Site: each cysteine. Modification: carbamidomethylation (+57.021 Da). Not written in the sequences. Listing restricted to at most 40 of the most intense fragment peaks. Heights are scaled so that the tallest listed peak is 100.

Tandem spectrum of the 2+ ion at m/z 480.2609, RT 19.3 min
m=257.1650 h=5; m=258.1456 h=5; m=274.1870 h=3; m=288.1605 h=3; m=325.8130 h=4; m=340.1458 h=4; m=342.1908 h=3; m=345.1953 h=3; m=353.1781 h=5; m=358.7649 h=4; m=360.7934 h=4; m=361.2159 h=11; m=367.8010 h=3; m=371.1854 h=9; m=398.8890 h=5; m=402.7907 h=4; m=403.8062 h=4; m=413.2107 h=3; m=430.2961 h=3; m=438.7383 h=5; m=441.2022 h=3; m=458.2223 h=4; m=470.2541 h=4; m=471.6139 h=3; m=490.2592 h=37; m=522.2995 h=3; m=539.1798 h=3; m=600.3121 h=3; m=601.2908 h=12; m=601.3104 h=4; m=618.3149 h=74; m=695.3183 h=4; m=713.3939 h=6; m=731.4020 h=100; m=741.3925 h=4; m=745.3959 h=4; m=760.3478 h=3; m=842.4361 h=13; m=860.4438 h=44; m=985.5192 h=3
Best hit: VEIQESVR
Confidence: 0.99
Modified residues: none
Elemental formula: C40H70N12O15
Monoisotopic mass: 958.5084 Da
Mass error: -1.2 ppm
From protein: Phosphoribosyl pyrophosphate synthase-associated protein 1 (PRPSAP1, Q08DW2)
Measured neutral mass: 958.507 Da
Peak identities: 257.1650 -> y2-NH3, 274.1870 -> y2, 361.2159 -> y3, 458.2223 -> int(IQES), 470.2541 -> b4, 490.2592 -> y4, 600.3121 -> y5-H2O, 601.2908 -> y5-NH3, 618.3149 -> y5, 713.3939 -> y6-H2O, 731.4020 -> y6, 842.4361 -> y7-H2O, 860.4438 -> y7

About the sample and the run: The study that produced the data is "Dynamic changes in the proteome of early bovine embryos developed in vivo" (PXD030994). The sample was taken from Bos taurus. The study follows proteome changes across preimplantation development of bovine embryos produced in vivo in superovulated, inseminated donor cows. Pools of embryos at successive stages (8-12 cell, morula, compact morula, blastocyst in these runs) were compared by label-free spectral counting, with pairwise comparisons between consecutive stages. Recorded for this sample: strain: Holstein (donor dams); material: pooled embryos; setting: developed in vivo; time: blastocyst. The proteins underwent trypsin digestion. Mass spectrometer used: timsTOF Pro.